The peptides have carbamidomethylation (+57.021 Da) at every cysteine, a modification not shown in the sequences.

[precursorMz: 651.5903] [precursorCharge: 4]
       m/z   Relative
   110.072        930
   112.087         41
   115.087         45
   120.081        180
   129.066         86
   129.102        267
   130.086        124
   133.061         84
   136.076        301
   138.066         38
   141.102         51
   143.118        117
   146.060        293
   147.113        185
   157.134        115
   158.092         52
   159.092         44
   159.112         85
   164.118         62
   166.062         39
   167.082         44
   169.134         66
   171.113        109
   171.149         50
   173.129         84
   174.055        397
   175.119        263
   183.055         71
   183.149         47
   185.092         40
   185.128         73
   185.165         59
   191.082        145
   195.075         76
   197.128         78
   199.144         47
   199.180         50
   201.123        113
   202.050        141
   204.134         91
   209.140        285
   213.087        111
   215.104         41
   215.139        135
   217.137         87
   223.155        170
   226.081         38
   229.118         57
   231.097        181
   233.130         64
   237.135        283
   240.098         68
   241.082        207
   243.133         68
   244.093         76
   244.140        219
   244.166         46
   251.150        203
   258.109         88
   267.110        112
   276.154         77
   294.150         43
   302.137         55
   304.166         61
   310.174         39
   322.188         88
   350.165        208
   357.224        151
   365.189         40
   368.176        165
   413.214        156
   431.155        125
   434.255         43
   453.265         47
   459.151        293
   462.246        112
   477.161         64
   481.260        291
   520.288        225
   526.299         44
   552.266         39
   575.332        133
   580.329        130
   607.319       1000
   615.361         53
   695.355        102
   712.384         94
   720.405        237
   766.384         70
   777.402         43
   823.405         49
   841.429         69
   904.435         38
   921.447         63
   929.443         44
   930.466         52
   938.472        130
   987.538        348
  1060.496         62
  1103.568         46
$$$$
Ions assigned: 110.072: imm(H), 987.538: y8, 481.260: b4, 209.140: a2, 237.135: b2, 129.102: y1-H2O, 350.165: b3-H2O, 147.113: y1, 368.176: b3, 413.214: y3, 575.332: internal-PLNHI, 580.329: b5, 130.086: y1-NH3, 462.246: internal-PLNH, 695.355: b6, 712.384: internal-PLNHIH, 322.188: internal-AIH, 276.154: y2, 302.137: internal-TEA, 453.265: a4, 526.299: y4, 777.402: y6
Peptide matches: {"HVMLVDQETEAIHIPLNHIHEK": "almost certain"}
Formula: C115H183N33O34S
Theoretical neutral mass: 2602.3326 Da
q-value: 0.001
Precursor neutral mass: 2602.332 Da

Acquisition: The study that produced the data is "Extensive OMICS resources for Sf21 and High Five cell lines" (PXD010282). Organisms in this study: Spodoptera frugiperda and Trichoplusia ni. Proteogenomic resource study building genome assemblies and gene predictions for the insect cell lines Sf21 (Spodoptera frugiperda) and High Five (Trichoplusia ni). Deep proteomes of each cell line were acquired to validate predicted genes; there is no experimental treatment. Conditions of this sample: strain: Sf21; material: cells; extract: tryptic peptides, high pH reversed-phase prefractionated; method: MaxQuant Andromeda peak list, HCD FTMS. Digestion enzyme: trypsin. The software merged each recognised isotope cluster into one peak at charge 1.